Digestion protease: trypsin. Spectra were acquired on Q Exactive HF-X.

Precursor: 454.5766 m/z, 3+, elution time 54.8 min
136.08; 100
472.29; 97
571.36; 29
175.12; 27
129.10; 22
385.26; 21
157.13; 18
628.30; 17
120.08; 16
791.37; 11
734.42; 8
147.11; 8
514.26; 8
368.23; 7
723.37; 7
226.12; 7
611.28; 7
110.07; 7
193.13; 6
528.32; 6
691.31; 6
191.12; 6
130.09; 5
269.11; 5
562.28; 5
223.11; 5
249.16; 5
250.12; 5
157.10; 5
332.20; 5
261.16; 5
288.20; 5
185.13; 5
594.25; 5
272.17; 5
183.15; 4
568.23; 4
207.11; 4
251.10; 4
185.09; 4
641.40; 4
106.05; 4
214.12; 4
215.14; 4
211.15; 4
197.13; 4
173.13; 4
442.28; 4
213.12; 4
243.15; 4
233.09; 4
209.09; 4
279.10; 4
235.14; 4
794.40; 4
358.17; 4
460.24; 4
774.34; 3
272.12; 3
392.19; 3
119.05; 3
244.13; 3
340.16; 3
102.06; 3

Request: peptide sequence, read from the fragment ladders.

The 3+ precursor at m/z 454.5766 corresponds to a neutral mass of 1360.708 Da.

Series: y; read from: C-terminus; start: water plus a proton (19.018):
y1 175.12: +156.10 = R
y2 288.20: +113.08 = L/I
y3 385.26: +97.06 = P
y4 472.29: +87.03 = S
y5 571.36: +99.07 = V
y6 734.42: +163.06 = Y
Intact peptide (MH+) less the final y ion: 627.30 = a gap of unknown composition

b series read N-terminus first; origin at a proton (1.007):
b2 243.15: +242.14 = a gap consistent with E + L/I, or K + N
b3 358.17: +115.02 = D
b ion 514.26: +156.09 = a gap consistent with R, or G + V
b ion 628.30: +114.04 = N
b ion 791.37: +163.07 = Y

Putting the steps together: [242.14]D[156.09]NYVSPLR. This is not a full sequence. Mass does not tell L from I, so L stands for either.

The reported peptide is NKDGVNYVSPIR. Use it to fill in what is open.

242.14: NK, 242.138 by calculation
156.09: GV, 156.090 by calculation
Peptide mass: 1360.710 Da (calculated).

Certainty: very high, 99%
Annotation:
136.08 → imm(Y)
472.29 → y4
571.36 → y5
175.12 → y1
129.10 → GV-CO internal
385.26 → y3
628.30 → b6
791.37 → b7
734.42 → y6
514.26 → b5
368.23 → y3-NH3
226.12 → b2-NH3
611.28 → b6-NH3
193.13 → y3++
157.10 → GV internal
288.20 → y2
183.15 → PI-CO internal
185.09 → SP internal
214.12 → VN internal
211.15 → PI internal
243.15 → b2
358.17 → b3
774.34 → b7-NH3
272.12 → DGV internal
244.13 → KD internal
340.16 → b3-H2O